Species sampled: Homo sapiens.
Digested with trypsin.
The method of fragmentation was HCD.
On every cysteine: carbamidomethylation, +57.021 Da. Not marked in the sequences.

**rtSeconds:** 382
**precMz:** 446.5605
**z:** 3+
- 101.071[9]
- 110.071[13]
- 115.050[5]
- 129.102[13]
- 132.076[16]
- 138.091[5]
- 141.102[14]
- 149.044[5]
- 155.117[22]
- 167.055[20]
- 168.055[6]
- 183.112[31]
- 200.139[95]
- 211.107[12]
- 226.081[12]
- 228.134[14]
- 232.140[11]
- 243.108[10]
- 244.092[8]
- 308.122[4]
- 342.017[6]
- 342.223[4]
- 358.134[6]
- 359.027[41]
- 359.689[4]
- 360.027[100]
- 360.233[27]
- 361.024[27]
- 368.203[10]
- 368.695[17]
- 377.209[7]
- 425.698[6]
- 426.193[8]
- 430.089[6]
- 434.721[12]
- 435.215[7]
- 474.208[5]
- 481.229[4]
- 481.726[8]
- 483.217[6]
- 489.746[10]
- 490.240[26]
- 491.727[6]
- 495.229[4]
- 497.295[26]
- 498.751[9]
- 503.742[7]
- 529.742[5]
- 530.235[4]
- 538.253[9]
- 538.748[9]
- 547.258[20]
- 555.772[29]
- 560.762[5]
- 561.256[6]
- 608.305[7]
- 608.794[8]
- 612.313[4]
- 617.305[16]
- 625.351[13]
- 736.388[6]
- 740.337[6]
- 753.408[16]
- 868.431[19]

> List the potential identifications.
* NLNQDQQHGRK, 0.99

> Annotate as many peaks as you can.
y3: 360.233
y4: 497.295
y5: 625.351
y6: 753.408
y6²⁺: 377.209
y7: 868.431
y7²⁺: 434.721
y8²⁺: 498.751
y9²⁺: 555.772
y10²⁺: 612.313
b2: 228.134
y1-H2O: 129.102
y3-H2O: 342.223
y6-NH3: 736.388
y6-NH3²⁺: 368.695
y8-H2O²⁺: 489.746
y8-NH3²⁺: 490.240
y9-NH3²⁺: 547.258
b2-NH3: 211.107
a2: 200.139
NQ internal: 243.108
QD internal: 244.092
NQD internal: 358.134
Imm-Q: 101.071
Imm-H: 110.071

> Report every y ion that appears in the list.
y3, y4, y5, y6, y7, y8, y9 and y10.

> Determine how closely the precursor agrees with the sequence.
Calculated m/z 446.5605 implies an error of 0.0 ppm.